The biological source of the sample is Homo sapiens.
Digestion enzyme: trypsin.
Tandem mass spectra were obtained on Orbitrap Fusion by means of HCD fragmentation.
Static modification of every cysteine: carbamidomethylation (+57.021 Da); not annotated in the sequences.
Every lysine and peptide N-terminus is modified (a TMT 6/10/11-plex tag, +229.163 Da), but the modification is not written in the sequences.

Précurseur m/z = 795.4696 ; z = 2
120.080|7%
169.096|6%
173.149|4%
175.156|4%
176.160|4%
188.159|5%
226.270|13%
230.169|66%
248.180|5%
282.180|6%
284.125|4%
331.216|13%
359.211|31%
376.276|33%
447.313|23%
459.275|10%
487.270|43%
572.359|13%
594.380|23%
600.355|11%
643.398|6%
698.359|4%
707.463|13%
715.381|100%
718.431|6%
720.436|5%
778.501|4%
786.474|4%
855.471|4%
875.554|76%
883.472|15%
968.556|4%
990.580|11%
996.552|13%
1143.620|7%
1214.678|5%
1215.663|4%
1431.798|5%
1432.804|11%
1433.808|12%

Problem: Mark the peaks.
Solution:
| m/z | ion |
|---|---|
| 376.276 | y1 +K |
| 447.313 | y2 +A |
| 594.380 | y3 +F |
| 707.463 | y4 +L |
| 778.501 | y5 +A |
| 875.554 | y6 +P |
| 990.580 | y7 +D |
| 359.211 | b1 +E |
| 487.270 | b2 +Q |
| 600.355 | b3 +I |
| 715.381 | b4 +D |
| 883.472 | b6 +PA |
| 996.552 | b7 +L |
| 1143.620 | b8 +F |
| 698.359 | b4-NH3 |
| 331.216 | a1 |
| 459.275 | a2 |
| 572.359 | a3 |
| 855.471 | a6 |
| 968.556 | a7 |
| 169.096 | internal PA |
| 282.180 | internal PAL |
| 284.125 | internal DPA |
| 120.080 | immonium F |
| 230.169 | intact tag |

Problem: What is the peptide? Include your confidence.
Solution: EQIDPALFAK 99%

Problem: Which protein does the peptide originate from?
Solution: Splicing regulator SDE2 (SDE2, Q6IQ49), residues 435 to 444.

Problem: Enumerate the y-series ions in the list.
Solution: y1, y2, y3, y4, y5, y6 and y7.

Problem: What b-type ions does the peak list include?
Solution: b1, b2, b3, b4, b6, b7 and b8.